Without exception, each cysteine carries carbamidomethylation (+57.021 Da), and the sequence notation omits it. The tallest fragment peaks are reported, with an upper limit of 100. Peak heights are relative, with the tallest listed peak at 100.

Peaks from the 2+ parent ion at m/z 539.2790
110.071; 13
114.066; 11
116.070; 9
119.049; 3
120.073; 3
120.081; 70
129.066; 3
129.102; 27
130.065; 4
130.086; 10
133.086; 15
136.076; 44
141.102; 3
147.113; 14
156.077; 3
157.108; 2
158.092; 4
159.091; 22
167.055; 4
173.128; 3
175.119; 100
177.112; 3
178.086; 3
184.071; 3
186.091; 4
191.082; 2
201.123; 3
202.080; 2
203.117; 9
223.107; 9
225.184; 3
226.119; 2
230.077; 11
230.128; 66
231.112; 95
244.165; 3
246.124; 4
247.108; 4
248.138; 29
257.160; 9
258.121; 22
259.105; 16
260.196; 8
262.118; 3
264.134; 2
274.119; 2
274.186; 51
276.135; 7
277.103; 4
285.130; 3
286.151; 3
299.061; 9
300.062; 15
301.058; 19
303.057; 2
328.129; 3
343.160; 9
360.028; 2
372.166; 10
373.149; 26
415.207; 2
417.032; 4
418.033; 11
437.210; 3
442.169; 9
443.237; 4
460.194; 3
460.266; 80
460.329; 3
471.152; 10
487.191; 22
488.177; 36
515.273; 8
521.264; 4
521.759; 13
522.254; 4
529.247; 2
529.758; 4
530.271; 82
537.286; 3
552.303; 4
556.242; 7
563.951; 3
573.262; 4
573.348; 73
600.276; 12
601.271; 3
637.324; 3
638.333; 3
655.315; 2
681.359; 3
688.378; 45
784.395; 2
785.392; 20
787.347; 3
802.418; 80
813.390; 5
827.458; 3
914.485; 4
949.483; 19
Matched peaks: 175.119 = y1 +R, 274.186 = y2 +V, 460.266 = y3 +W, 573.348 = y4 +L, 688.378 = y5 +D, 802.418 = y6 +N, 949.483 = y7 +F, 276.135 = b2 +QF, 157.108 = y1-H2O, 158.092 = y1-NH3, 257.160 = y2-NH3, 443.237 = y3-NH3, 785.392 = y6-NH3, 258.121 = b2-H2O, 259.105 = b2-NH3, 372.166 = b3-H2O, 373.149 = b3-NH3, 487.191 = b4-H2O, 488.177 = b4-NH3, 600.276 = b5-H2O, 787.347 = b6-NH3, 248.138 = a2, 530.271 = parent-H2O(2+), 202.080 = int. ND-CO, 230.077 = int. ND, 262.118 = int. FN, 343.160 = int. NDL, 120.081 = Imm-F, 159.091 = Imm-W
Ranked matches: {"QFNDLWVR": "99%"}
Formula: C50H72N14O13; Error: +2.9 ppm; Intensity explained: 60%; Cleavages seen: 7 of 7; From protein: Metalloprotease TIKI2 (TRABD2B, A6NFA1); Position in protein: 439-446; Observed mass: 1076.543 Da

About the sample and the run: The sample derives from Homo sapiens. Conditions of this sample: material: urine; clinical group: healthy; extract: protein fraction (ultrafiltration retentate, digested); fraction: fraction 6; method: LC-MS/MS, Q Exactive. Fragmentation method: HCD.